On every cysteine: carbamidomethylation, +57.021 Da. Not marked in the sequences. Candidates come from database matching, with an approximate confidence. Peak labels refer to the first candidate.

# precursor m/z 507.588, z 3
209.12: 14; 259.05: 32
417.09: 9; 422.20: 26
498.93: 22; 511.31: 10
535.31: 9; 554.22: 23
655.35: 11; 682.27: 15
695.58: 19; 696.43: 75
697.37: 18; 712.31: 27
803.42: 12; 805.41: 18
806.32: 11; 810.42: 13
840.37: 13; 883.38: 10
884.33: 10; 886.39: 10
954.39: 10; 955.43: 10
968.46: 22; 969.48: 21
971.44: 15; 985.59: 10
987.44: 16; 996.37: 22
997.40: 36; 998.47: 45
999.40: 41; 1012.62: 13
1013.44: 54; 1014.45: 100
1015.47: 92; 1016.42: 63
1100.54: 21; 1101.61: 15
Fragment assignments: 695.58: z13(2+)
First choice: DAGFNISLADVWGR, probability 85%
Molecular formula: C68H101N19O21 | Intensity explained: 2% | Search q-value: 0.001 | Protein's organism: Saccharomyces cerevisiae | Neutral mass: 1519.742 Da | Order not fixed by the main ion series: A2-R14

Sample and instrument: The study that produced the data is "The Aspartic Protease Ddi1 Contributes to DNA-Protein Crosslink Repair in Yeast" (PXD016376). Sample origin: Saccharomyces cerevisiae. Sample conditions: material: chromatin fraction. Protease for the digest: trypsin. The mass spectrometer used was Orbitrap Fusion, with EThcD as the fragmentation method. Fragment masses are of low resolution, good to about 0.5 m/z.